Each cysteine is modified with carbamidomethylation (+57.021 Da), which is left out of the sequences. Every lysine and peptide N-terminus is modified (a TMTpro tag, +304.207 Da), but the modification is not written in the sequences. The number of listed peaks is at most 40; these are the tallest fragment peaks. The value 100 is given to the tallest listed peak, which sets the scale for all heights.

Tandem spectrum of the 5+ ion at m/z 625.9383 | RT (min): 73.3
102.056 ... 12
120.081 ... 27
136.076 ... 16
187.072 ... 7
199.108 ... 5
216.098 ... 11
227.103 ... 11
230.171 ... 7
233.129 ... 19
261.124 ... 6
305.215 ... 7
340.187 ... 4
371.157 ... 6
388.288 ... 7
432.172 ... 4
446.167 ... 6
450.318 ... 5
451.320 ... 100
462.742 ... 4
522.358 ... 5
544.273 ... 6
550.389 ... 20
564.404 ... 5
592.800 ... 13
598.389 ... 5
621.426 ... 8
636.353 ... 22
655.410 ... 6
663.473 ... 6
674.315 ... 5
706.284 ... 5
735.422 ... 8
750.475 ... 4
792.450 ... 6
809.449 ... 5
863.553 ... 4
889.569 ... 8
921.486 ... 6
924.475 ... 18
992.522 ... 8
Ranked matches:
* TTEVGEAPATTTEAETTELPEIVK: 90%
Calculated mass: 3124.6524 Da | Cleavages seen: 9 of 23 | Neutral mass: 3124.655 Da | Peptide ends: one end was not made by the enzyme | Order not shown by the fragments: T1-E3, P8-L19, P20-E21
Annotated peaks:
102.056 ... 12 [E immonium]
120.081 ... 27 [none]
136.076 ... 16 [none]
187.072 ... 7 [int. GE]
199.108 ... 5 [int. PE-CO]
216.098 ... 11 [none]
227.103 ... 11 [int. PE]
230.171 ... 7 [none]
233.129 ... 19 [none]
261.124 ... 6 [none]
305.215 ... 7 [tag ion]
340.187 ... 4 [int. ELP]
371.157 ... 6 [none]
388.288 ... 7 [none]
432.172 ... 4 [none]
446.167 ... 6 [none]
450.318 ... 5 [none]
451.320 ... 100 [y1]
462.742 ... 4 [none]
522.358 ... 5 [none]
544.273 ... 6 [none]
550.389 ... 20 [y2]
564.404 ... 5 [none]
592.800 ... 13 [none]
598.389 ... 5 [none]
621.426 ... 8 [none]
636.353 ... 22 [b3]
655.410 ... 6 [none]
663.473 ... 6 [y3]
674.315 ... 5 [none]
706.284 ... 5 [none]
735.422 ... 8 [b4]
750.475 ... 4 [none]
792.450 ... 6 [b5]
809.449 ... 5 [none]
863.553 ... 4 [none]
889.569 ... 8 [y5]
921.486 ... 6 [b6]
924.475 ... 18 [none]
992.522 ... 8 [b7]

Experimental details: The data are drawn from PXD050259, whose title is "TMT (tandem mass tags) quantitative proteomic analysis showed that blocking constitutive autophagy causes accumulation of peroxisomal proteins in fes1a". The material is from Arabidopsis thaliana. The sample: material: seedlings; medium: MS solid medium. Proteolysis: trypsin. MS2 spectra: HCD, acquired on Q Exactive HF.